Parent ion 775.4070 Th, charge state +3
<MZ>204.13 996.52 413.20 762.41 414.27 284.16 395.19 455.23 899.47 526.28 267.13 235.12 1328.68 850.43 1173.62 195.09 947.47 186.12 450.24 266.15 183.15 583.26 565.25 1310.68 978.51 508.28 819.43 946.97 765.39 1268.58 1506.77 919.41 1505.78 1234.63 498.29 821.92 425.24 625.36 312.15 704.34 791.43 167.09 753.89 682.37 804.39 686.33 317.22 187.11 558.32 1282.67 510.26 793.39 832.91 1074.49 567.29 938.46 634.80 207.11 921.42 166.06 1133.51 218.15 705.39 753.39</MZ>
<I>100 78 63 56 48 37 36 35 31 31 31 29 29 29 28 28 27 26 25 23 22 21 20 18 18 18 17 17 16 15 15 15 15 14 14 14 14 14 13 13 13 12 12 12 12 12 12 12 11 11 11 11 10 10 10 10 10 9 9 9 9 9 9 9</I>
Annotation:
167.09: internal GH-CO
186.12: y2-H2O
187.11: y2-NH3
195.09: internal GH
204.13: y2
235.12: internal HP
266.15: b2-H2O
267.13: b2-NH3
284.16: b2
317.22: y3
395.19: b3-H2O
413.20: b3
414.27: y4
450.24: y9 2+
498.29: a4
508.28: b4-H2O
526.28: b4
558.32: y6
567.29: y11 2+
583.26: internal PHGFGS
625.36: b5
682.37: b6
705.39: y7
753.39: y15 2+
753.89: y15 2+ M+1
762.41: y8
819.43: b7
821.92: y16 2+
850.43: y17 2+
899.47: y9
946.97: b18-H2O 2+
947.47: b18-H2O 2+ M+1
978.51: y10-H2O
996.52: y10
1173.62: b11-H2O
1234.63: y12
1310.68: b12-H2O
1328.68: b12
1505.78: y15
1506.77: y15 M+1
Best candidate: [Delta:H(2)C(2)]-EKELVGHGTLTHPHGFGSPIGK
Assignment confidence: fairly high
Alternatives: none close
Monoisotopic mass: 2323.2073 Da
Intensity explained: 77%
Backbone bonds with an ion: 16 of 21
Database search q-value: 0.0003
Source protein: Aromatic amino acid hydroxylase (Fjoh_1902, A5FIM7)
Order not fixed by the main ion series: E1-K2, G8-L10, G17-S18, G21-K22

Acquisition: The specimen is from Flavobacterium johnsoniae UW101. Sample conditions: strain: UW101; material: soluble fraction; extract: SDS-PAGE gel bands, trypsin digest. Digestion of the proteins employed trypsin. Instrument used: Orbitrap Fusion Lumos.